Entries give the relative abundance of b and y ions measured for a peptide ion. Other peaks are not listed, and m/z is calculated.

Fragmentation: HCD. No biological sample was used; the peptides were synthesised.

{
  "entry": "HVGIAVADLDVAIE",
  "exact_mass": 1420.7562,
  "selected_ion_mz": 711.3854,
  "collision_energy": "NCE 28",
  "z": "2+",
  "ms2": [[148.060, 620, "y1+"], [261.145, 540, "y2+"], [332.182, 80, "y3+"], [382.208, 60, "b8++"], [407.240, 50, "b4+"], [438.751, 150, "b9++"], [478.277, 60, "b5+"], [496.264, 430, "b10++"], [545.798, 810, "b11++"], [577.346, 200, "b6+"], [581.317, 340, "b12++"], [637.859, 90, "b13++"], [648.383, 110, "b7+"], [763.410, 170, "b8+"], [876.494, 90, "b9+"], [944.494, 120, "y9+"], [991.521, 820, "b10+"], [1090.589, 350, "b11+"], [1161.626, 1000, "b12+"], [1274.710, 130, "b13+"]]
}

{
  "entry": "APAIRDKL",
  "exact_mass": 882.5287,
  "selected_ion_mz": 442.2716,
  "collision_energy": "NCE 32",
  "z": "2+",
  "ms2": [[132.102, 80, "y1+"], [169.097, 220, "b2+"], [240.134, 40, "b3+"], [260.197, 40, "y2+"], [358.227, 30, "y6++"], [375.224, 20, "y3+"], [376.724, 20, "b7++"], [406.753, 1000, "y7++"], [531.325, 90, "y4+"], [624.346, 30, "b6+"], [644.409, 310, "y5+"], [715.446, 920, "y6+"], [752.441, 40, "b7+"], [812.499, 230, "y7+"]]
}

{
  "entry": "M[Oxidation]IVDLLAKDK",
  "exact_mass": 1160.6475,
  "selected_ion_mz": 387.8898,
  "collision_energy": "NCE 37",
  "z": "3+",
  "ms2": [[147.113, 280, "y1+"], [231.140, 50, "y4++"], [261.127, 130, "b2+"], [262.140, 1000, "y2+"], [287.682, 20, "y5++"], [344.224, 20, "y6++"], [360.195, 110, "b3+"], [390.235, 370, "y3+"], [401.737, 10, "y7++"], [461.272, 810, "y4+"], [475.222, 130, "b4+"], [574.356, 270, "y5+"], [687.440, 90, "y6+"], [802.467, 100, "y7+"]]
}

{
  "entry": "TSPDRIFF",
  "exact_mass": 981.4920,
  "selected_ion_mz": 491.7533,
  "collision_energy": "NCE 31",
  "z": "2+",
  "ms2": [[166.086, 190, "y1+"], [189.087, 300, "b2+"], [313.155, 70, "y2+"], [397.713, 960, "y6++"], [441.229, 20, "y7++"], [557.268, 30, "b5+"], [582.340, 70, "y4+"], [670.352, 40, "b6+"], [697.367, 150, "y5+"], [794.420, 1000, "y6+"], [817.420, 40, "b7+"], [881.452, 40, "y7+"]]
}

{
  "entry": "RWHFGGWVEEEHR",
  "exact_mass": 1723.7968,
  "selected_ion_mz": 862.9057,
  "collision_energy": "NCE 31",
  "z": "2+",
  "ms2": [[175.119, 720, "y1+"], [312.178, 1000, "y2+"], [343.188, 60, "b2+"], [441.220, 260, "y3+"], [570.263, 260, "y4+"], [691.815, 140, "y11++"], [775.850, 150, "b12++"], [784.855, 220, "y12++"], [1026.506, 50, "b8+"], [1098.496, 180, "y9+"], [1155.548, 180, "b9+"], [1245.565, 160, "y10+"], [1284.591, 210, "b10+"], [1382.624, 130, "y11+"], [1413.633, 590, "b11+"], [1550.692, 370, "b12+"], [1568.703, 230, "y12+"]]
}

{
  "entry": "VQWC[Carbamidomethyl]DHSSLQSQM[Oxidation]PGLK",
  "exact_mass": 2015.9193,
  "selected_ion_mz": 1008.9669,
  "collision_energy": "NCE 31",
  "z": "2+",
  "ms2": [[147.113, 30, "y1+"], [228.134, 370, "b2+"], [260.197, 40, "y2+"], [317.218, 30, "y3+"], [414.214, 90, "b3+"], [414.271, 1000, "y4+"], [561.307, 80, "y5+"], [664.835, 70, "y12++"], [689.271, 30, "b5+"], [776.397, 90, "y7+"], [802.364, 100, "y14++"], [826.330, 170, "b6+"], [895.403, 280, "y15++"], [904.456, 110, "y8+"], [913.362, 100, "b7+"], [1017.540, 30, "y9+"], [1104.572, 90, "y10+"], [1113.478, 70, "b9+"], [1241.537, 120, "b10+"], [1328.663, 110, "y12+"], [1443.690, 30, "y13+"], [1456.627, 80, "b12+"], [1603.663, 100, "b13+"]]
}

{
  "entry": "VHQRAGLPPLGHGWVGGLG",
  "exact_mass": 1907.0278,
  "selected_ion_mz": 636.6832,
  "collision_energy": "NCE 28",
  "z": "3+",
  "ms2": [[189.123, 140, "y2+"], [237.135, 90, "b2+"], [246.145, 20, "y3+"], [303.166, 40, "y4+"], [325.180, 40, "b6++"], [365.193, 10, "b3+"], [381.722, 190, "b7++"], [402.235, 20, "y5+"], [430.248, 150, "b8++"], [478.775, 10, "b9++"], [535.317, 20, "b10++"], [573.806, 70, "y12++"], [592.331, 10, "b5+"], [632.357, 70, "b12++"], [649.353, 30, "b6+"], [660.868, 200, "b13++"], [753.907, 180, "b14++"], [762.437, 450, "b7+"], [803.442, 130, "b15++"], [831.952, 120, "b16++"], [836.458, 30, "y17++"], [839.416, 10, "y9+"], [859.490, 20, "b8+"], [860.463, 1000, "b17++"], [917.005, 20, "b18++"], [952.500, 10, "y10+"], [1049.553, 70, "y11+"], [1069.626, 20, "b10+"], [1126.648, 20, "b11+"], [1146.605, 40, "y12+"]]
}

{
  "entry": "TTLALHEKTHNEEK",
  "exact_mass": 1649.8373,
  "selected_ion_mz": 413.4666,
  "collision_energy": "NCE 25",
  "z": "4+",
  "ms2": [[147.113, 40, "y1+"], [203.103, 140, "b2+"], [276.155, 70, "y2+"], [328.654, 20, "y5++"], [379.177, 20, "y6++"], [384.520, 80, "y9+++"], [405.198, 10, "y3+"], [422.214, 130, "y10+++"], [443.225, 20, "y7++"], [445.893, 290, "y11+++"], [483.588, 1000, "y12+++"], [507.746, 70, "y8++"], [517.271, 350, "y13+++"], [519.241, 50, "y4+"], [576.276, 290, "y9++"], [632.818, 230, "y10++"], [656.300, 20, "y5+"], [668.336, 490, "y11++"], [724.878, 40, "y12++"], [757.348, 20, "y6+"], [885.442, 20, "y7+"], [1014.485, 20, "y8+"]]
}